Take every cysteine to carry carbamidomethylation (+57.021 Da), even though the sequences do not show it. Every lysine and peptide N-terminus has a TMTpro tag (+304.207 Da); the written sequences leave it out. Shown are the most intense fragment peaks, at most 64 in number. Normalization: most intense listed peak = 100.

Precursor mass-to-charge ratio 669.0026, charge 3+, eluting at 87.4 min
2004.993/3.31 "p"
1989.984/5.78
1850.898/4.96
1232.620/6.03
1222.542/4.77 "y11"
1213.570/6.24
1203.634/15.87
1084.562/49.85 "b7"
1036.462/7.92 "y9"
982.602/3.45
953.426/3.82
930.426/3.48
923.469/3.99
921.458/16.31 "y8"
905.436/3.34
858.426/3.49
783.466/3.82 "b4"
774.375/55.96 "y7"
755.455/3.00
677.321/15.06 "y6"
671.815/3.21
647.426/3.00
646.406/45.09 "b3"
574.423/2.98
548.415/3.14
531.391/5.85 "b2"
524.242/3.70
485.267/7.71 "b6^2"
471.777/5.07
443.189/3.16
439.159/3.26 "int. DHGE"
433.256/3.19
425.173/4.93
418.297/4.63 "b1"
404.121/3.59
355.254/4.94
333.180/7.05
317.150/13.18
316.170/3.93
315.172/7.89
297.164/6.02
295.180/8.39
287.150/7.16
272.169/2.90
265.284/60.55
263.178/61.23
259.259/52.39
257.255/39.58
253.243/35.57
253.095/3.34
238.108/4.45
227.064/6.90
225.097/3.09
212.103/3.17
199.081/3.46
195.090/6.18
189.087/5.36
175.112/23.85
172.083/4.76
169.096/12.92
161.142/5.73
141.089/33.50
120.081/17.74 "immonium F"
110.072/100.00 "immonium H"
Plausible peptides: {"ILDHGEDFPASETNR": "very high"}
Modified residues: only the fixed ones
Calculated monoisotopic mass: 2003.9873 Da
Protein's organism: Cricetulus griseus
Observed mass: 2003.986 Da

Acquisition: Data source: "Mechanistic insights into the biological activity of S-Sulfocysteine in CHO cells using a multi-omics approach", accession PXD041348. Taxon: Cricetulus griseus. Conditions of this sample: run type: fraction series; strain: CHO-K1 GS; material: cells; extract: tryptic peptides, high pH reversed-phase fraction; fraction: fraction 1. Digestion of the proteins employed trypsin. What were the spectra measured on? timsTOF Pro.